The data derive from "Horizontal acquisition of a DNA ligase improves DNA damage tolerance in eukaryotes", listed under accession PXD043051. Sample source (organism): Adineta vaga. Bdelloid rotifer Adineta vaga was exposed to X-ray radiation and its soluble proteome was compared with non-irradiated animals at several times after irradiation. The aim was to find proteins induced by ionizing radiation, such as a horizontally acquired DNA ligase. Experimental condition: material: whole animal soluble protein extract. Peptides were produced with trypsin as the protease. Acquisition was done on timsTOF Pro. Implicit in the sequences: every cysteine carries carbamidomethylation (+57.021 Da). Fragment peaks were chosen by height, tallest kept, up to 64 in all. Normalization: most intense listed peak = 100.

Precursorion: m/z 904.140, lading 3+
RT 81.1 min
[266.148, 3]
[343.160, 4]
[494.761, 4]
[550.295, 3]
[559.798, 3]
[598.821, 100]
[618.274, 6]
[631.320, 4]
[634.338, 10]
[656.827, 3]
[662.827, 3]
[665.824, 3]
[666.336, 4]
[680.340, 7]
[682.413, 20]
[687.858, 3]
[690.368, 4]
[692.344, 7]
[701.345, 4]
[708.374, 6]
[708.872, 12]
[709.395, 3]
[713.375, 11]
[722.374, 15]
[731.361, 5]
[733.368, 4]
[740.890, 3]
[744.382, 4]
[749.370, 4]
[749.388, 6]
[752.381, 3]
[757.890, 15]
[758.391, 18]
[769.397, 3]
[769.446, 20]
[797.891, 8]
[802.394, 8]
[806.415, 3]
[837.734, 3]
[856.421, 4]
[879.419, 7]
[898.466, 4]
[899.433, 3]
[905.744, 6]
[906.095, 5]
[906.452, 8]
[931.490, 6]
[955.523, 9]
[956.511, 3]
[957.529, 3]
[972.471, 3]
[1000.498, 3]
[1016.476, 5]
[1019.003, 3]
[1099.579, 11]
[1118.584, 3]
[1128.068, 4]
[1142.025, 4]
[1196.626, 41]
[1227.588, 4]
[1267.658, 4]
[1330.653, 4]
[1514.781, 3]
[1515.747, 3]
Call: VNELSGIKESDTGLAPPALWDLAADK
How sure: highly likely
Modifications: none; Bonds covered: 8 of 25; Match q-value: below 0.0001; Precursor neutral mass: 2709.398 Da; Residues the ladder does not order: V1-E3, S5-I7, K8-G13, P17-A18, L19-K26
Matched peaks: 266.148 (int(APP)), 343.160 (b_3), 550.295 (y_10++), 598.821 (y_11++), 634.338 (y_12++), 656.827 (b_13-H2O++), 665.824 (b_13++), 680.340 (int(PPALWD)), 713.375 (b_7), 722.374 (b_14++), 749.370 (b_15-NH3++), 757.890 (b_15++), 758.391 (b_15++ isotope), 797.891 (b_16-NH3++), 806.415 (b_16++), 898.466 (precursor-NH3+++), 931.490 (y_8), 1099.579 (y_10), 1128.068 (y_22++), 1196.626 (y_11), 1267.658 (y_12), 1330.653 (b_13), 1514.781 (b_15)